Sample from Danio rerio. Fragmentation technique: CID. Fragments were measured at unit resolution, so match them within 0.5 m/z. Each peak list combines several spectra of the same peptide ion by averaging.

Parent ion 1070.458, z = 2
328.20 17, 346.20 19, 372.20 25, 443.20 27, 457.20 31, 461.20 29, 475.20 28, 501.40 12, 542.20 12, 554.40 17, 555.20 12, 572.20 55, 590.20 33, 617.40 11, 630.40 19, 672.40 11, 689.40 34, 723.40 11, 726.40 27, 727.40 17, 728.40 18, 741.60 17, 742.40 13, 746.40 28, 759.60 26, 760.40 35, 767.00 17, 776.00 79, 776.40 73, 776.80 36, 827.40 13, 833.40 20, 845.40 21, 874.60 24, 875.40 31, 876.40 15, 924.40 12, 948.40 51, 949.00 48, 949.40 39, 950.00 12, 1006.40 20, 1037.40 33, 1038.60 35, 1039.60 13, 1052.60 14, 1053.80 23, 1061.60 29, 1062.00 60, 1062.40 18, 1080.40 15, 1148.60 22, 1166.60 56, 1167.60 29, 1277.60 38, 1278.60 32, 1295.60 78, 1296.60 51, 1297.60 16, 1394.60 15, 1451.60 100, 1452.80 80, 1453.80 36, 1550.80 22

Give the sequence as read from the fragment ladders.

From precursor m/z 1070.458 and charge 2+, the neutral mass comes to 2138.901 Da.

With water plus a proton (19.018) as the starting point, the y ladder from the C-terminus reads:
y? 372.20: +353.18 = a gap, not read here
y? 501.40: +129.20 = E
y? 630.40: +129.00 = E
y? 759.60: +129.20 = E
y? 874.60: +115.00 = D
y? 1037.40: +162.80 = Y
y? 1166.60: +129.20 = E
y? 1295.60: +129.00 = E
y? 1394.60: +99.00 = V
y? 1451.60: +57.00 = G
y? 1550.80: +99.20 = V
The last y ion falls 589.11 short of MH+, which corresponds to a gap, not read here

Reading the b ions from the N-terminus, with a proton (1.007) as the start:
b? 346.20: +345.19 = a gap, not read here
b? 475.20: +129.00 = E
b? 590.20: +115.00 = D
b? 689.40: +99.20 = V
b? 746.40: +57.00 = G
b? 845.40: +99.00 = V

Putting the steps together: [345.19 Da]EDVGVEEYDEEE[353.18 Da]. This is not a full sequence.

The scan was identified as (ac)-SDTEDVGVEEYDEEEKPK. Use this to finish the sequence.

345.19: (ac)-SDT, 345.117 by calculation
353.18: KPK, 353.243 by calculation
Whole peptide: calculated 2138.902 Da, measured 2138.901.

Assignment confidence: 99%
Fragment ions: 1451.60 [y12] | 776.00 [y13 2+] | 1295.60 [y10] | 1166.60 [y9] | 572.20 [b5-H2O] | 1296.60 [y10 isotope] | 948.40 [y16 2+] | 689.40 [b6] | 1037.40 [y8] | 590.20 [b5] | 457.20 [b4-H2O] | 1061.60 [precursor-H2O 2+] | 1167.60 [y9 isotope] | 475.20 [b4] | 746.40 [b7] | 726.40 [y12 2+] | 759.60 [y6] | 372.20 [y3] | 874.60 [y7] | 1148.60 [y9-H2O] | 1550.80 [y13] | 845.40 [b8] | 833.40 [y14 2+] | 630.40 [y5] | 346.20 [b3] | 728.40 [b7-H2O] | 328.20 [b3-H2O] | 1394.60 [y11] | 827.40 [b8-H2O] | 501.40 [y4]